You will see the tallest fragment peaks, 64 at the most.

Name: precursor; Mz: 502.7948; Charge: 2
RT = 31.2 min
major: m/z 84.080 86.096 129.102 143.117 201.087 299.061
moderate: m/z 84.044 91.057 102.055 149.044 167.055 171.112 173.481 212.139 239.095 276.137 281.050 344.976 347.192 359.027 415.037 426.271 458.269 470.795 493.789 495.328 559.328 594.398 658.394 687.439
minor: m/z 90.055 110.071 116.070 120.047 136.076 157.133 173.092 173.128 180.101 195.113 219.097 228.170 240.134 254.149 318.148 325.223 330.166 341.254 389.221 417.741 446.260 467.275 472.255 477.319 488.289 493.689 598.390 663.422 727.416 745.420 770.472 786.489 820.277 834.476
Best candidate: GLM(+15.99)KIVKEA, probability 99%
Molecular formula: C44H81N11O13S
Precursor mass error: +1.4 ppm
Bonds covered: 6 of 8
Organism: Homo sapiens
Measured neutral mass: 1003.575 Da
Identified fragments:
90.06 y1 +A
219.10 y2 +E
347.19 y3 +K
446.26 y4 +V
687.44 y6 +KI
834.48 y7 +M(+15.99)
417.74 y7++
171.11 b2 +GL
318.15 b3 +M(+15.99)
559.33 b5 +KI
658.39 b6 +V
786.49 b7 +K
458.27 b8++ +E
201.09 y2-H2O
330.17 y3-NH3
770.47 y7-CH4SO
254.15 b3-CH4SO
495.33 b5-CH4SO
594.40 b6-CH4SO
143.12 a2
470.80 prec-CH4SO++
493.79 prec-H2O++
341.25 int. KIV
389.22 int. LM(+15.99)K
488.29 int. M(+15.99)KIV
84.04 imm. E-H2O
84.08 imm. K-NH3
86.10 imm. L/I
102.06 imm. E

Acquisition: Material from Homo sapiens was analysed. Recorded for this sample: run type: fraction series; strain: SK-N-MC expressing HLA-A*02:01; material: cells; health: Ewing sarcoma; treatment: interferon gamma; dose: 100 IU/mL; time: 24 h; extract: HLA class I peptides (bb7.2 immunoprecipitation); fraction: 9. The peptides under study were measured in the absence of a protease digestion step. Setup: Orbitrap Fusion, HCD.